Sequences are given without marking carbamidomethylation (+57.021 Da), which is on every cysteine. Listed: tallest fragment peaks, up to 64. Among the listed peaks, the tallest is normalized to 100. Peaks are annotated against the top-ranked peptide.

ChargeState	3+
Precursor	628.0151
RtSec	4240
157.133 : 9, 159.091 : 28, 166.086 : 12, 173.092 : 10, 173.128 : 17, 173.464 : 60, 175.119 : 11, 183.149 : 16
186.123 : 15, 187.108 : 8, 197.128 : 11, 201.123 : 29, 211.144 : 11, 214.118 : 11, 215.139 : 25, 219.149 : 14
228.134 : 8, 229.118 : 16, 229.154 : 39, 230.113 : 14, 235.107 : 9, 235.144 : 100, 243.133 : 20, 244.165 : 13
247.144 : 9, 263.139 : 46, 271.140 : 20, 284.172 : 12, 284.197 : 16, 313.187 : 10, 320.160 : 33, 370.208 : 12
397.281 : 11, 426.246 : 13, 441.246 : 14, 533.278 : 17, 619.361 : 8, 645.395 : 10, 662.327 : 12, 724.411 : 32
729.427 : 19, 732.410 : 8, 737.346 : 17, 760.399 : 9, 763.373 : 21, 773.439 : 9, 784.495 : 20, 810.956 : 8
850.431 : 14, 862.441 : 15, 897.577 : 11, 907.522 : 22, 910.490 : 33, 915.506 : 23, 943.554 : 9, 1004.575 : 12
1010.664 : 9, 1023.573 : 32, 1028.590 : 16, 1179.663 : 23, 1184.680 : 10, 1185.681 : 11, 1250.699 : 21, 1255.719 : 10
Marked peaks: 284.172 = y2 +HK, 426.246 = y4 +AA, 724.411 = y7 +GIQ, 910.490 = y8 +W, 1023.573 = y9 +L, 1179.663 = y11 +GV, 1250.699 = y12 +A, 732.410 = y14^2 +NV, 263.139 = b2 +VY, 320.160 = b3 +G, 760.399 = b8, 235.144 = a2, 228.134 = int(VAG), 271.140 = int(GVN), 313.187 = int(VNV), 370.208 = int(GVNV), 159.091 = immonium W
Match: VYGVNVAGVLWGIQAAHK, confident
Theoretical neutral mass: 1881.0261 Da | Share of listed intensity explained: 38% | Bond coverage: 11 of 17 | Order taken from the database: V1-Y2, N5-V6, G12-Q14, H17-K18

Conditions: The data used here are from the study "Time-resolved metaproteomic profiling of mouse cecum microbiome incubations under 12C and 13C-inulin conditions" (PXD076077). Protein cleavage by trypsin. MS/MS on Orbitrap Fusion, fragmentation by HCD.